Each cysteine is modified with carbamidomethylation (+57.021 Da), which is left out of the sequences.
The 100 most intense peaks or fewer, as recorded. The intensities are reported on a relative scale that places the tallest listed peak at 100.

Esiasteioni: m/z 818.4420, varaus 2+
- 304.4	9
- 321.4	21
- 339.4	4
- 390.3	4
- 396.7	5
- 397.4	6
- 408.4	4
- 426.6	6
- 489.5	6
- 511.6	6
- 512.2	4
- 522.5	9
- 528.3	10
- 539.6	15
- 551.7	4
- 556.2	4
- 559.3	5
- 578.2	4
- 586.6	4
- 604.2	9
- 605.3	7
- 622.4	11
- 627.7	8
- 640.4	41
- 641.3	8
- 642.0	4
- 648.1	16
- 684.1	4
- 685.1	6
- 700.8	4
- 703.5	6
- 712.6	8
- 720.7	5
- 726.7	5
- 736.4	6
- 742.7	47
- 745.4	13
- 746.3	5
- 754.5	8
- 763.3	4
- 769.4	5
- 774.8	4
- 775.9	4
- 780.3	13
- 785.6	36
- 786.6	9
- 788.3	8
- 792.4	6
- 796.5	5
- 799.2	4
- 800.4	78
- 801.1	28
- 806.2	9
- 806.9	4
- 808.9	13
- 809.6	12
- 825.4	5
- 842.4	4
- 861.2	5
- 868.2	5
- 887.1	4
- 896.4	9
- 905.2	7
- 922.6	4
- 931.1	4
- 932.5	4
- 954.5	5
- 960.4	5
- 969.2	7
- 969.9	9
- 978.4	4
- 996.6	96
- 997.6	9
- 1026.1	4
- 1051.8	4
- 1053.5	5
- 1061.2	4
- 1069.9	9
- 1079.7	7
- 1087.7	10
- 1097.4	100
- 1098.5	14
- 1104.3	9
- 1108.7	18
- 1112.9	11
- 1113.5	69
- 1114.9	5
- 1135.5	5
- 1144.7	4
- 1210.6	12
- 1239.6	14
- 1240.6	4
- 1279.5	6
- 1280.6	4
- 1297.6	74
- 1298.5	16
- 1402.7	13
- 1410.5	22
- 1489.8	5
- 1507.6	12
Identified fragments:
1097.4 → y10
996.6 → y9
1297.6 → y12
640.4 → b6
1410.5 → y13
1108.7 → b11
1298.5 → y12 M+1
1239.6 → b12
1098.5 → y10 M+1
745.4 → b14^2+ or y14-18^2+
1402.7 → b13
1507.6 → y14
1210.6 → y11
809.6 → parent-18^2+
622.4 → b6-18
528.3 → y4
997.6 → y9 M+1
641.3 → b6 M+1
754.5 → y14^2+
1279.5 → y12-18
825.4 → y7-17
1240.6 → b12 M+1
978.4 → y9-18
842.4 → y7
339.4 → b3
Sequence: KPLSITPGNTVMYSK - 99%
Modified residues: none
Chemical formula: C73H122N18O22S
Intensity explained: 43%
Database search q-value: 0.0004

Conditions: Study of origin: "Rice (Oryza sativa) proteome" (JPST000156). Source species: Oryza sativa. Shotgun proteogenomics of undifferentiated cultured rice cells to build a proteome database that maps peptides to the rice genome and finds novel gene features. Tryptic digests were analysed unfractionated or after strong cation exchange or isoelectric focusing fractionation. Conditions of this sample: material: undifferentiated cultured cells; extract: tryptic digest. Peptides were generated by digestion with trypsin. Instrument for these spectra: LTQ Orbitrap. The fragment scans are low resolution (about ±0.5 m/z).